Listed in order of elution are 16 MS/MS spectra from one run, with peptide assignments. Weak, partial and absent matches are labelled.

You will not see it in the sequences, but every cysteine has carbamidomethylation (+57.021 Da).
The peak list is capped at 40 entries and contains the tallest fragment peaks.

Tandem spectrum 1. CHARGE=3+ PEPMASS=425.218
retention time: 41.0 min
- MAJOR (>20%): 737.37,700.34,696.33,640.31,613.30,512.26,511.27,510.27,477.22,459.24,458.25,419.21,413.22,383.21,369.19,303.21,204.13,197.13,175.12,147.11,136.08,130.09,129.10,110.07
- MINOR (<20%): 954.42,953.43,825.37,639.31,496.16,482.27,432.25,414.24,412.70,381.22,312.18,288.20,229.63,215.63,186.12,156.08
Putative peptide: no reliable match
Observed mass: 1272.632 Da

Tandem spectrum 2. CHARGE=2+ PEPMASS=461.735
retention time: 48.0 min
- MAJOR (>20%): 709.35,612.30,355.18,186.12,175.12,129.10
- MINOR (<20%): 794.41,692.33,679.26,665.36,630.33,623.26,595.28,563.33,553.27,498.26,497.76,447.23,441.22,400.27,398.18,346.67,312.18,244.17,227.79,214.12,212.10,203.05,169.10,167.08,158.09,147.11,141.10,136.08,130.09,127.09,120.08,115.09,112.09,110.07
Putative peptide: NVPNWHR
Confidence: fairly confident, 85%
Elemental formula: C41H59N15O10
Calculated mass: 921.4569 Da
Share of listed intensity explained: 63%
Backbone bonds with an ion: 5 of 6
Observed mass: 921.455 Da
What each peak is: y5 (709.35), a2 (186.12), y1 (175.12), y4 (612.30), y5²⁺ (355.18), y3 (498.26), imm. H (110.07), y5-NH3 (692.33), int(PN) (212.10), y4-NH3 (595.28), b2 (214.12), y5-NH3²⁺ (346.67), y2 (312.18), int(PNW) (398.18), y1-NH3 (158.09), imm. R-NH3 (112.09)

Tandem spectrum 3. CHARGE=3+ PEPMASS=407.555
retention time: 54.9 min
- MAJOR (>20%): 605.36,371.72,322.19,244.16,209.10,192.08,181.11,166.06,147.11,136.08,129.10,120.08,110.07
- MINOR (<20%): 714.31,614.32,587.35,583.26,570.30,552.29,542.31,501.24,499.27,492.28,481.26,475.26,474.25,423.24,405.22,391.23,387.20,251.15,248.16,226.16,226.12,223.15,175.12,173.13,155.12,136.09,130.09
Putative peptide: unidentified
Observed mass: 1219.643 Da

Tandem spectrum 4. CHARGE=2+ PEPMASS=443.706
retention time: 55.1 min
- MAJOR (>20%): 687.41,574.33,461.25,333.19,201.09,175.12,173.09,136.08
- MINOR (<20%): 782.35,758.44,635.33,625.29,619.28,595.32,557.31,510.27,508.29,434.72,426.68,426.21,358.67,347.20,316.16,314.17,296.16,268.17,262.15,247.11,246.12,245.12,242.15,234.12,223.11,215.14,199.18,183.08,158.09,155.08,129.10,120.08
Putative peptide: NFDYTAR
Confidence: leaning, 75%
Observed mass: 885.397 Da
What each peak is: y1 (175.12), imm. Y (136.08), imm. F (120.08), y5 (625.29), y4 (510.27), a2 (234.12), y1-NH3 (158.09), y3 (347.20)

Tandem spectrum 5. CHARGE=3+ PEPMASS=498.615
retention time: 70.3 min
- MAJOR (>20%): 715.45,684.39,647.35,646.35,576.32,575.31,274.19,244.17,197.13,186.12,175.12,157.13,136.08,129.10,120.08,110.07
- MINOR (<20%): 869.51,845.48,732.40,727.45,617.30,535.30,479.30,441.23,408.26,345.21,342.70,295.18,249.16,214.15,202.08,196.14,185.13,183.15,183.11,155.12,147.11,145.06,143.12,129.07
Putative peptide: YLTTAVITNKDVR
Confidence: leaning, 65%
Observed mass: 1492.823 Da
What each peak is: imm. Y (136.08), y1 (175.12), y2 (274.19), a2 (249.16), y7 (845.48), y6 (732.40)

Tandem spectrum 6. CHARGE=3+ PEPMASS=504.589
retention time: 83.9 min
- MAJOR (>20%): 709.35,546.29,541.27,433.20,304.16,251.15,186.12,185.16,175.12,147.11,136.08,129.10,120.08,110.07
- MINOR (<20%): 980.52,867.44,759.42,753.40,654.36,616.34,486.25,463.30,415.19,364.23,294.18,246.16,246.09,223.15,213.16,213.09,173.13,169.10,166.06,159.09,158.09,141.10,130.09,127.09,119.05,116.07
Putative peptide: no confident match
Observed mass: 1510.745 Da

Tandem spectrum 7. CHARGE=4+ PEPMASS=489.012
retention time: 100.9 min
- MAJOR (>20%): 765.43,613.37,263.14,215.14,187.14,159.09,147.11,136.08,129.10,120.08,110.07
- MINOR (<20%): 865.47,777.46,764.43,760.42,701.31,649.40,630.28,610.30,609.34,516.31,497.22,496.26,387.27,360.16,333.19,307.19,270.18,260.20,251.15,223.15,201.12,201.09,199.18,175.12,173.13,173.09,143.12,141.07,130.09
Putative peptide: no peptide assigned
Observed mass: 1952.019 Da

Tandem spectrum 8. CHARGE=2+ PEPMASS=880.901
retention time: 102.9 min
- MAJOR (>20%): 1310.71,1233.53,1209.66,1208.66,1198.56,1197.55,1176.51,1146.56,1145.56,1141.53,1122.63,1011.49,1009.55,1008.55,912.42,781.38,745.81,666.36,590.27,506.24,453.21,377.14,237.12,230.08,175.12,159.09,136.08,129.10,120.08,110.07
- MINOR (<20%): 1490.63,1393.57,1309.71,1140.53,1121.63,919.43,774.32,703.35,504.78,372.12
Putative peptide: no reliable match
Observed mass: 1759.787 Da

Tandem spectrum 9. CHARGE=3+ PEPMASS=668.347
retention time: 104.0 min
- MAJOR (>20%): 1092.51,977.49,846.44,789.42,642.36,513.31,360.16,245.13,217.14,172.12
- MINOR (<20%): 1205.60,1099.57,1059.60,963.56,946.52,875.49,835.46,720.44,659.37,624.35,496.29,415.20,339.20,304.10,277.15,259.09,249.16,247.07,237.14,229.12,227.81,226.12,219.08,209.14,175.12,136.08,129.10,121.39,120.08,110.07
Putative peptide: no reliable match
Observed mass: 2002.019 Da

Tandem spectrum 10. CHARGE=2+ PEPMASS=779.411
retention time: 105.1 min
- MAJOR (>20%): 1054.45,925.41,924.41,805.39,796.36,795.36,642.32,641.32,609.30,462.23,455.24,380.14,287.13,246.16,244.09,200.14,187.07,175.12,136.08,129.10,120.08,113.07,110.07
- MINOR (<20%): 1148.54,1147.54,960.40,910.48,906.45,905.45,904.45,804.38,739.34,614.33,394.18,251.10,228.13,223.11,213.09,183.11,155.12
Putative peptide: unassigned
Observed mass: 1556.807 Da

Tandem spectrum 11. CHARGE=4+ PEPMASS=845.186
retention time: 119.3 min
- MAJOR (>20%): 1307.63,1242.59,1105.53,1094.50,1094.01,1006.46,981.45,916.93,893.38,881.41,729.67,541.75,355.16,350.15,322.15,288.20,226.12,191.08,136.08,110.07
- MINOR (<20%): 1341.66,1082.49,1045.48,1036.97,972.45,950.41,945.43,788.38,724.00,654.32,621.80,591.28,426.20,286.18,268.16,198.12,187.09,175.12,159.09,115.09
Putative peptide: no reliable match
Observed mass: 3376.715 Da

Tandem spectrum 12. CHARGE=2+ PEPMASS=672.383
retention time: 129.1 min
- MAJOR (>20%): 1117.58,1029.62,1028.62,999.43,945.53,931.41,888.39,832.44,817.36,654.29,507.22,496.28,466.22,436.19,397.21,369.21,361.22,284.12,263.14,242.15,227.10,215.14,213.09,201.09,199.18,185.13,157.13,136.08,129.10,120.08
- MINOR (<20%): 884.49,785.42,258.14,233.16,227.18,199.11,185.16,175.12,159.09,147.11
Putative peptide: LLDGLEVTAREK
Confidence: leaning, 70%
Observed mass: 1342.751 Da
What each peak is: y10 (1117.58), a2 (199.18), y1-H2O (129.10), y7 (832.44), y8 (945.53), b2 (227.18), y1 (147.11), y2-H2O (258.14)
Further peaks fit a co-eluting peptide: ALGFPEGLVIQAYFACEK, charge 3, m/z 671.68; its peaks: b2 (185.13), b3 (242.15), y3 (436.19), y4 (507.22), y5 (654.29), b8 (785.42), b9 (884.49), y7 (888.39)

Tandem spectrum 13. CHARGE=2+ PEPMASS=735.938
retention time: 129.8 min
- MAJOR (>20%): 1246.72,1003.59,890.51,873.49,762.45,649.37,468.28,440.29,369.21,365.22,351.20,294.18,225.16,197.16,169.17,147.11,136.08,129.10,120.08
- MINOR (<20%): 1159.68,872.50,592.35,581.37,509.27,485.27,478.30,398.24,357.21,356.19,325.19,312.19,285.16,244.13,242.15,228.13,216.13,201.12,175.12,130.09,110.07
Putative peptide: QLGGRIHSKSIFK
Confidence: leaning, 80%
Observed mass: 1469.861 Da
What each peak is: imm. F (120.08), y1-H2O (129.10), y2 (294.18), y1 (147.11), b2 (242.15), imm. H (110.07), y1-NH3 (130.09), b4 (356.19)

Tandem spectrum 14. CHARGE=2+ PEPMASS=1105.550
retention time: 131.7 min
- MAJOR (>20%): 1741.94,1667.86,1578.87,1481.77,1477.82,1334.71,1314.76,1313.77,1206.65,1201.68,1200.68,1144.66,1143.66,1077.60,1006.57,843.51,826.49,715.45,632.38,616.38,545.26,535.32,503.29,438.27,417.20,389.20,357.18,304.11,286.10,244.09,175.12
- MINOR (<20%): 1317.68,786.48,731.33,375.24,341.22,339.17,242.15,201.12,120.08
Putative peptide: no confident match
Observed mass: 2209.085 Da

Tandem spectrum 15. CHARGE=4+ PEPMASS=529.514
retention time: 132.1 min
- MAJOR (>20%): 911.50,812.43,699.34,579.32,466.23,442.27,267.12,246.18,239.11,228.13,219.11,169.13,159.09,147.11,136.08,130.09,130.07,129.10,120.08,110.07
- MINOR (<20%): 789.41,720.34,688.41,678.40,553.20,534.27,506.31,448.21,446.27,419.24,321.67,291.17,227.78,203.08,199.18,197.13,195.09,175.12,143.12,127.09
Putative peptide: RDIAADGLCHLHDPNSPVK
Confidence: fairly confident, 85%
Elemental formula: C89H143N29O29S
Calculated mass: 2114.0327 Da
Share of listed intensity explained: 23%
Backbone bonds with an ion: 5 of 18
Protein match: Nucleic acid dioxygenase ALKBH1 (Alkbh1, P0CB42)
Residues: 363-381
Species: Mus musculus
Observed mass: 2114.027 Da
What each peak is: y1-H2O (129.10), b7 (699.34), y1 (147.11), y2 (246.18), imm. H (110.07), y1-NH3 (130.09), b8 (812.43), b6²⁺ (321.67)

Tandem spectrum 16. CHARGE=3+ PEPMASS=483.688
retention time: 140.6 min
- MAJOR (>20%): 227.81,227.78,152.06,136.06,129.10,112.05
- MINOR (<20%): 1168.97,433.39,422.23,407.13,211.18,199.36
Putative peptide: no confident match
Observed mass: 1448.042 Da

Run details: The specimen is from Mus musculus. enzyme=trypsin. Instrument: Orbitrap Exploris 480; fragmentation: HCD.